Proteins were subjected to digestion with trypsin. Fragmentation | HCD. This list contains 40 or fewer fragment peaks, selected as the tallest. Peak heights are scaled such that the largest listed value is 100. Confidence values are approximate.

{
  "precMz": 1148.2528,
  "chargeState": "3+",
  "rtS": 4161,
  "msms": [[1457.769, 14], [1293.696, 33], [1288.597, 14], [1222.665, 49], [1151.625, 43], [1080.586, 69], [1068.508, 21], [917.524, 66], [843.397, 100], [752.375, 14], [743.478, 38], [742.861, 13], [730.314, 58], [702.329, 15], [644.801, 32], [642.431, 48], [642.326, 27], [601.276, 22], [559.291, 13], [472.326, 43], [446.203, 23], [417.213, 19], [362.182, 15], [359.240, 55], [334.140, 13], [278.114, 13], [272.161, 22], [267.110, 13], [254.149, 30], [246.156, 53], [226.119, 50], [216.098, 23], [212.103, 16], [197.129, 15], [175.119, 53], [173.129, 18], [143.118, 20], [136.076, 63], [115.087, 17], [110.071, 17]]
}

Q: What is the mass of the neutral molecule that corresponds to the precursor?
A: Mass (neutral) 3441.737 Da, computed as (m/z − 1.00728) × 3.

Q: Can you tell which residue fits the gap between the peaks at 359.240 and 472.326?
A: Delta = 113.086; match: leucine or isoleucine (L/I) (residue mass 113.084).

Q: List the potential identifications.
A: ASAYAHELPQYGLTVGLTNYAAAYC[+71.0371]TGLLLAR
P(correct): 90%

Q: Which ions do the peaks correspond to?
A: H immonium = 110.071 | Y immonium = 136.076 | y1 = 175.119 | b3-18 = 212.103 | int. TN = 216.098 | int. PQ = 226.119 | y2 = 246.156 | int. GLT-18 = 254.149 | int. HE = 267.110 | int. GLT = 272.161 | int. NY = 278.114 | y3 = 359.240 | b5-18 = 446.203 | y4 = 472.326 | int. PQYGL = 559.291 | b6 = 601.276 | y6 = 642.431 | b12^2 = 644.801 | b7 = 730.314 | b14-18^2 = 742.861 | y7 = 743.478 | b8 = 843.397 | y8 = 917.524 | b10 = 1068.508 | y9 = 1080.586 | y10 = 1151.625 | y11 = 1222.665 | b12 = 1288.597 | y12 = 1293.696

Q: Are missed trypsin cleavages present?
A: No missed cleavages.

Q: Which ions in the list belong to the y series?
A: y1, y2, y3, y4, y6, y7, y8, y9, y10, y11 and y12.